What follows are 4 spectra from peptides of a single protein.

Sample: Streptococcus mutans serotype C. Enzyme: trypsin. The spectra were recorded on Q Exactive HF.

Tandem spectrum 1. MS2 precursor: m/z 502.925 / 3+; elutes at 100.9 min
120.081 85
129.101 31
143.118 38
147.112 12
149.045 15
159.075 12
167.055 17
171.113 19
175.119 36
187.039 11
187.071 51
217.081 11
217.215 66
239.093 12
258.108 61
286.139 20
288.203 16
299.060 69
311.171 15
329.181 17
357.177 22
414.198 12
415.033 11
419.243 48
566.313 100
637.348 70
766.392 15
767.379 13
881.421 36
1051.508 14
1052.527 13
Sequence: ADAVVGLDEAFMLR (very strong)
Interpreted peaks: 120.081 (imm(F)) | 143.118 (int. AV-CO) | 159.075 (a2) | 171.113 (int. AV) | 175.119 (y1) | 187.071 (b2) | 258.108 (b3) | 286.139 (int. DAV) | 288.203 (y2) | 329.181 (a4) | 357.177 (b4) | 419.243 (y3) | 566.313 (y4) | 637.348 (y5) | 766.392 (y6) | 881.421 (y7)

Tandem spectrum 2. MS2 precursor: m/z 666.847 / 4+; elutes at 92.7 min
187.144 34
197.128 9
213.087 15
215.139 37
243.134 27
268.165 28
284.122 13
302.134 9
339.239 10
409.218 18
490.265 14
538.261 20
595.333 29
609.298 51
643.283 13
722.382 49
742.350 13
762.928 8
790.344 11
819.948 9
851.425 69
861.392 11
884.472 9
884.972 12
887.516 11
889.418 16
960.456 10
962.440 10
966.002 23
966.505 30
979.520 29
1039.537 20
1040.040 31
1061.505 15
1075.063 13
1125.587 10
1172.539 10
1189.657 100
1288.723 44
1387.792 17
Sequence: ATIETAFYENHVVPLKELAEAYR (very strong)
Interpreted peaks: 187.144 (int. TI-CO) | 197.128 (int. VP) | 215.139 (int. TI) | 243.134 (int. IE) | 268.165 (b3-H2O) | 284.122 (int. ETA-H2O) | 302.134 (int. ETA) | 339.239 (int. PLK) | 409.218 (y3) | 490.265 (y8++) | 538.261 (y4) | 595.333 (y10++) | 609.298 (y5) | 722.382 (y6) | 762.928 (y13++) | 819.948 (y14++) | 851.425 (y7) | 884.472 (y15++) | 884.972 (y15++ 13C) | 966.002 (y16++) | 966.505 (y16++ 13C) | 979.520 (y8) | 1039.537 (y17++) | 1040.040 (y17++ 13C) | 1075.063 (y18++) | 1125.587 (y19++) | 1189.657 (y10) | 1288.723 (y11) | 1387.792 (y12)

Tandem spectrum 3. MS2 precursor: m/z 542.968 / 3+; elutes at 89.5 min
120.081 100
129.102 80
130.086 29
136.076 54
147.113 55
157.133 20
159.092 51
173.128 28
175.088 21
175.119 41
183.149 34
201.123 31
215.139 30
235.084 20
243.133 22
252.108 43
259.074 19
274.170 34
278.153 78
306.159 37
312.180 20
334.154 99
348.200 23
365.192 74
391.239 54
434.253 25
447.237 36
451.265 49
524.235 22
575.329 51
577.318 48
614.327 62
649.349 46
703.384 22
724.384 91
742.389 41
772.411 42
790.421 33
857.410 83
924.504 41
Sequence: INHPIQSIFWIMK (very strong)
Interpreted peaks: 120.081 (imm(F)) | 129.102 (y1-H2O) | 130.086 (y1-NH3) | 147.113 (y1) | 159.092 (imm(W)) | 173.128 (int. SI-CO) | 201.123 (int. SI) | 252.108 (int. NH) | 278.153 (y2) | 306.159 (int. FW-CO) | 334.154 (int. FW) | 348.200 (int. HPI) | 365.192 (b3) | 391.239 (y3) | 447.237 (int. IFW) | 575.329 (b5) | 577.318 (y4) | 703.384 (b6) | 724.384 (y5) | 772.411 (b7-H2O) | 790.421 (b7) | 924.504 (y7)
Probably mixed in: ELTTDLVDQYYIR (3+), giving 175.119 (y1) | 243.133 (b2) | 451.265 (y3) | 614.327 (y4) | 742.389 (y5) | 857.410 (y6)

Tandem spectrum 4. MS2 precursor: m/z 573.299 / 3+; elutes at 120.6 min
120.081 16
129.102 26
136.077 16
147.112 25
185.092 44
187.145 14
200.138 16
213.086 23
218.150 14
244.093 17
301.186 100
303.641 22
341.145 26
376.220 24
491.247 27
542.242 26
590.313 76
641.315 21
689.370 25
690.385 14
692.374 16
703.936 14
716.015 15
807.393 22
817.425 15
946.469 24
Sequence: ETTLDVIEQVVDGTAK (very strong)
Interpreted peaks: 129.102 (y1-H2O) | 147.112 (y1) | 200.138 (y2-H2O) | 213.086 (b2-H2O) | 218.150 (y2) | 301.186 (y3-H2O) | 376.220 (y4) | 491.247 (y5) | 542.242 (b5-H2O) | 590.313 (y6) | 641.315 (b6-H2O) | 689.370 (y7) | 817.425 (y8) | 946.469 (y9)

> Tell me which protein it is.
phosphoenolpyruvate carboxykinase (ATP) (IGS65_001645, A0AAX1K3W5).

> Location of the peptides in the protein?
ATIETAFYENHVVPLKELAEAYR (24-46), ADAVVGLDEAFMLR (123-136), INHPIQSIFWIMK (362-374), ETTLDVIEQVVDGTAK (461-476).

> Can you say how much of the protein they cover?
Together they cover 66 out of 546 residues (12%).